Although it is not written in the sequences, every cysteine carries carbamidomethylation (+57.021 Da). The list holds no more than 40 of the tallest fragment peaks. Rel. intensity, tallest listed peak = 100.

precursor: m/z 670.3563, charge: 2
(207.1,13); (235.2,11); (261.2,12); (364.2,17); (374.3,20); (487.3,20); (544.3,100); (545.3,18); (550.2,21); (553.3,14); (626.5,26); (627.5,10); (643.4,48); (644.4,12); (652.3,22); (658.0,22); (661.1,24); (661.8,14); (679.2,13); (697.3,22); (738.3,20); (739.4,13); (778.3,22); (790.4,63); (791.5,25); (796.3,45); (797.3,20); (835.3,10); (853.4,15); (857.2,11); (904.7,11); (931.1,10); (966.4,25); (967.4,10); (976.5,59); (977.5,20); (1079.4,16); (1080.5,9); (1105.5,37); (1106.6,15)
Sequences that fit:
1. SFEWFVGLLNK (confidence 0.99)
Mods: none; Calculated mass: 1338.6972 Da; Mass error: +0.6 ppm; Backbone bonds with an ion: 8 of 10; Order not fixed by the main ion series: S1-F2, N10-K11
Annotation:
- 207.1: a2
- 235.2: b2
- 261.2: y2
- 364.2: b3
- 374.3: y3
- 487.3: y4
- 544.3: y5
- 545.3: y5 M+1
- 550.2: b4
- 553.3: y9^2+
- 643.4: y6
- 644.4: y6 M+1
- 661.1: prec-18^2+
- 679.2: b5-18
- 697.3: b5
- 778.3: b6-18
- 790.4: y7
- 791.5: y7 M+1
- 796.3: b6
- 797.3: b6 M+1
- 835.3: b7-18
- 853.4: b7
- 966.4: b8
- 967.4: b8 M+1
- 976.5: y8
- 977.5: y8 M+1
- 1079.4: b9
- 1080.5: b9 M+1
- 1105.5: y9
- 1106.6: y9 M+1

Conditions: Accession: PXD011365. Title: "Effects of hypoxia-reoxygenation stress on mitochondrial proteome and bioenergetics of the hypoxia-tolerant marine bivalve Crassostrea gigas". The sample was obtained from Magallana gigas. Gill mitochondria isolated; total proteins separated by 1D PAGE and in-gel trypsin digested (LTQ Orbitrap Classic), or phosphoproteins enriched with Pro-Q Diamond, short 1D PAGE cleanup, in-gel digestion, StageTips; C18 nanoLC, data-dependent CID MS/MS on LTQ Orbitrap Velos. Sample conditions: material: gill mitochondria; extract: phosphoprotein-enriched mitochondrial proteins. The digest was prepared with trypsin. Note that fragmentation was by CID. MS2 resolution: low (0.5 m/z tolerance).